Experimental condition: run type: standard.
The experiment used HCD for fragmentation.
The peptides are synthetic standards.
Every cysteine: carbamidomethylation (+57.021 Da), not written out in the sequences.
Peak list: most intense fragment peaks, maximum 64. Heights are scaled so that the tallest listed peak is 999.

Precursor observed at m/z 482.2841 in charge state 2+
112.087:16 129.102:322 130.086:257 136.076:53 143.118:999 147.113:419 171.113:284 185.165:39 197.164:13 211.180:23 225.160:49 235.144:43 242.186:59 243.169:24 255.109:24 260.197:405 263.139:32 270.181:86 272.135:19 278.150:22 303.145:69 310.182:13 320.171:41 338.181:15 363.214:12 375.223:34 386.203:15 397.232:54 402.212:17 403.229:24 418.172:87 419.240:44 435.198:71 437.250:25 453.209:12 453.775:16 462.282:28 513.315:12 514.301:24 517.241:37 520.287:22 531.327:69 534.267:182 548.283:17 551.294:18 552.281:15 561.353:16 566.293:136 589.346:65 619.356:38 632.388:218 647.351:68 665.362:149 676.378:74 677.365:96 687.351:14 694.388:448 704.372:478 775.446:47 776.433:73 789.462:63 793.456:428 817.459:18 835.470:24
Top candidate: GLVYRDLK (secure, 99%)
Modified residues: none
Formula: C44H74N12O12
Monoisotopic mass: 962.5549 Da
Matched intensity: 82%
Bonds covered: 7 of 7
Observed mass: 962.554 Da
Marked peaks:
112.087 16 immonium R-NH3
129.102 322 y1-H2O
130.086 257 y1-NH3
136.076 53 immonium Y
143.118 999 a2
147.113 419 y1
171.113 284 b2
185.165 39 none
197.164 13 none
211.180 23 none
225.160 49 none
235.144 43 VY-CO internal
242.186 59 a3
243.169 24 y2-NH3
255.109 24 none
260.197 405 y2
263.139 32 VY internal
270.181 86 b3
272.135 19 RD internal
278.150 22 none
303.145 69 none
310.182 13 none
320.171 41 YR internal
338.181 15 none
363.214 12 none
375.223 34 y3
386.203 15 none
397.232 54 y6++
402.212 17 none
403.229 24 none
418.172 87 none
419.240 44 VYR internal
435.198 71 YRD internal
437.250 25 none
453.209 12 none
453.775 16 y7++
462.282 28 none
513.315 12 y4-H2O
514.301 24 y4-NH3
517.241 37 none
520.287 22 none
531.327 69 y4
534.267 182 VYRD internal
548.283 17 YRDL internal
551.294 18 none
552.281 15 none
561.353 16 a5
566.293 136 none
589.346 65 b5
619.356 38 none
632.388 218 none
647.351 68 none
665.362 149 none
676.378 74 y5-H2O
677.365 96 y5-NH3
687.351 14 b6-NH3
694.388 448 y5
704.372 478 b6
775.446 47 y6-H2O
776.433 73 y6-NH3
789.462 63 a7
793.456 428 y6
817.459 18 b7
835.470 24 none